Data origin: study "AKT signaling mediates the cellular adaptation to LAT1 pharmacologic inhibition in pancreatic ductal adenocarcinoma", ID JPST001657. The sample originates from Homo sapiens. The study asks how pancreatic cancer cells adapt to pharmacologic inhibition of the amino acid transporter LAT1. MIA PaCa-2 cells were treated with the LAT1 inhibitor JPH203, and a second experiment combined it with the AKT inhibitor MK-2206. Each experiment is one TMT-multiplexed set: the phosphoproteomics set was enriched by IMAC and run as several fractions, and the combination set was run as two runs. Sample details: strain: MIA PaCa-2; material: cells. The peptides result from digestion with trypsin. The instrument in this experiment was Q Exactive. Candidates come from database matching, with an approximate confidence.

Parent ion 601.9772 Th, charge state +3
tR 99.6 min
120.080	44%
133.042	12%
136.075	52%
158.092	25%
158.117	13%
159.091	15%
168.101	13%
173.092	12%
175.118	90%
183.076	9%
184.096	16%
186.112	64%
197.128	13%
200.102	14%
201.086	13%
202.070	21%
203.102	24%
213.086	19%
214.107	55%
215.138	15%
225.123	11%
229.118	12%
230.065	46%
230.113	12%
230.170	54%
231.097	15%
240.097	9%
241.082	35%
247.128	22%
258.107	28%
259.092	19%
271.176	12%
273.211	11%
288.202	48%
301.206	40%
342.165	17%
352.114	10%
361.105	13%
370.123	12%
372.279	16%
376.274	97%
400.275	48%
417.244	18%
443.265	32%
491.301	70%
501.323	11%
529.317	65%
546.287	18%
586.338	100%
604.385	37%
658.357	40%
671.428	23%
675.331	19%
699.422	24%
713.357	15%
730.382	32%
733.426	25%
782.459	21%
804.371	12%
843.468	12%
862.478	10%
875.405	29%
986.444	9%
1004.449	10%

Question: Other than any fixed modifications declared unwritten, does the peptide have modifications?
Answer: Yep: a TMT 6/10/11-plex tag on the N-terminus.

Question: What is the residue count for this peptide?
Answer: 14 residues.

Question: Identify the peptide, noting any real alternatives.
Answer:
  (tmt)-AVEGLTEAEEEELR, 99%

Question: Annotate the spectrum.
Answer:
y1-NH3 158.092
y1 175.118
cleaved tag 230.170
y2-NH3 271.176
a1 273.211
y2 288.202
b1 301.206
a2 372.279
b2 400.275
y3 417.244
a3 501.323
b3 529.317
y4 546.287
b4 586.338
a5 671.428
y5 675.331
b5 699.422
b6-H2O 782.459
y6 804.371
y7 875.405
y8-H2O 986.444
y8 1004.449

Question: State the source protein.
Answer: Tumor protein D54 (TPD52L2, O43399), residues 37 to 50.

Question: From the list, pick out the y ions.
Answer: y1, y2, y3, y4, y5, y6, y7 and y8.

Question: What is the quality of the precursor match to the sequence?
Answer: The m/z calculates to 601.9773, so the error is -0.2 ppm.